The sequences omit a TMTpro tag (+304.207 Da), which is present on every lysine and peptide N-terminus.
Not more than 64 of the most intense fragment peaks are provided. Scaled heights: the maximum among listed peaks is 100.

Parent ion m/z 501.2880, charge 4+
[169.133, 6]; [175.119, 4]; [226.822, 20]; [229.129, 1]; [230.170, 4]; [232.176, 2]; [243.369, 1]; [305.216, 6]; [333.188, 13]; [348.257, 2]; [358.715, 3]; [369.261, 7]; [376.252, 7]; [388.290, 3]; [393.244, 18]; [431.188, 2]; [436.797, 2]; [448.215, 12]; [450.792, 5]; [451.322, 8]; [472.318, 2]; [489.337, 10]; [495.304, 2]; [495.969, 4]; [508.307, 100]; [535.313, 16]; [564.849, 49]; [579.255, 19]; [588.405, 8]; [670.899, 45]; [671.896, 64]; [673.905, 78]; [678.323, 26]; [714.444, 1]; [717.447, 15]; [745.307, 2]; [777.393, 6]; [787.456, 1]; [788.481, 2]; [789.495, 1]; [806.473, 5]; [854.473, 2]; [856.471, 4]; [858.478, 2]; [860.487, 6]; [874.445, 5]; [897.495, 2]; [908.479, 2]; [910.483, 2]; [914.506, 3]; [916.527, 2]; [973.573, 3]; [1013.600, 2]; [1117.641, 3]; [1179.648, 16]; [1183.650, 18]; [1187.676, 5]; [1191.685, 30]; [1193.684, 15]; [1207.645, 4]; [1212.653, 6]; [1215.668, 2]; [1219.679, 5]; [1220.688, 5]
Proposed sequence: KYDIPVVMDSAR
Conf.: secure, 99%
Not ruled out: -
Modified residues: only the fixed ones | Calculated monoisotopic mass: 2001.1214 Da | Mass error: +0.7 ppm | Matched intensity: 36% | Bonds covered: 10 of 11 | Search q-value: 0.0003 | Observed mass: 2001.123 Da
Fragment matches: 175.12 y1, 333.19 y3, 448.22 y4, 579.26 y5, 678.32 y6, 777.39 y7, 874.45 y8, 369.26 b1++, 450.79 b2++, 508.31 b3++, 564.85 b4++, 914.51 b11++, 229.13 y2-NH3, 431.19 y4-NH3, 305.22 cleaved tag

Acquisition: The protein sample was treated with trypsin for digestion. MS/MS acquired on Orbitrap Fusion Lumos.